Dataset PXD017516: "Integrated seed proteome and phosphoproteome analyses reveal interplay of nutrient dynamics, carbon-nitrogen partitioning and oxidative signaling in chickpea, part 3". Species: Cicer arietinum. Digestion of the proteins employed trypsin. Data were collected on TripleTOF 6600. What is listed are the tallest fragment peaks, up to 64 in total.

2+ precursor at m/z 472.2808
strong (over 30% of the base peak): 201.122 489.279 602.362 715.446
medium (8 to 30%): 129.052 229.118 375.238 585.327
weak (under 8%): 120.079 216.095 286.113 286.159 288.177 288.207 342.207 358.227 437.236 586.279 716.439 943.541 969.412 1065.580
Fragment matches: y2 (288.21); y3 (375.24); y4 (489.28); y5 (602.36); y6 (715.45); y6^2+ (358.23); b2 (229.12); b3 (342.21); a2 (201.12)
Peptide call: DLILNSIR
Confidence: very strong
Next best: nothing close
Formula: C41H74N12O13
Mass error: -2.9 ppm
Matched intensity: 79%
Bonds covered: 5 of 7
From protein: NADP-dependent D-sorbitol-6-phosphate dehydrogenase-like (LOC101498878, A0A1S2YNN3)
Residues: 28-35
Order taken from the database: D1-L2, I7-R8